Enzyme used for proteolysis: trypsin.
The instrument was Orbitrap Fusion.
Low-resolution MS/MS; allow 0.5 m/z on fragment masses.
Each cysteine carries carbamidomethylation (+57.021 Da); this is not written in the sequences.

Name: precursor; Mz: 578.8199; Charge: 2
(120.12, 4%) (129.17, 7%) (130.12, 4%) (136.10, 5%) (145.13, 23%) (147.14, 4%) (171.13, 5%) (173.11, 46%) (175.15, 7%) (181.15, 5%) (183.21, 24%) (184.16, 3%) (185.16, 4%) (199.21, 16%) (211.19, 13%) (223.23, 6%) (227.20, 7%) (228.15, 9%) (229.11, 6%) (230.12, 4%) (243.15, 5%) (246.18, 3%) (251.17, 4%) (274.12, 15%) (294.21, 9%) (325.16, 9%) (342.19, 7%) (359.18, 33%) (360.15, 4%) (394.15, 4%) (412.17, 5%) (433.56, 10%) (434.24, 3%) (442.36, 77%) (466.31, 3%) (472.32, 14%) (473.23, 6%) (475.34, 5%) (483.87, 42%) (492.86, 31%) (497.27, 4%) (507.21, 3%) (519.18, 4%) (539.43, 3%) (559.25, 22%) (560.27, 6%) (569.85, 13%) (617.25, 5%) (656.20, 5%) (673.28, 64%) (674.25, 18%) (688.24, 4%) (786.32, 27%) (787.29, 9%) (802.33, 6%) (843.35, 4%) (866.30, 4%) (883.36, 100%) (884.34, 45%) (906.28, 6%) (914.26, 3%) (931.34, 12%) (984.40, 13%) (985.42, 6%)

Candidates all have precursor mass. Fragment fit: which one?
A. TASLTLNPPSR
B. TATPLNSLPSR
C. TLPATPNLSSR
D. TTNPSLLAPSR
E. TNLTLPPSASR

The answer is B, TATPLNSLPSR.

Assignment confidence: 99%
Ions assigned: a2 145.13; b2 173.11; y1 175.15; a3 246.18; b3 274.12; y3-NH3 342.19; y3 359.18; y3 M+1 360.15; y8++ 442.36; b5-H2O 466.31; y4 472.32; y4 M+1 473.23; y9-H2O++ or b5 483.87; y9++ 492.86; y5 559.25; y5 M+1 560.27; precursor-H2O++ 569.85; y6-NH3 656.20; y6 673.28; y6 M+1 674.25; y7 786.32; y7 M+1 787.29; y8 883.36; y8 M+1 884.34; y9 984.40; y9 M+1 985.42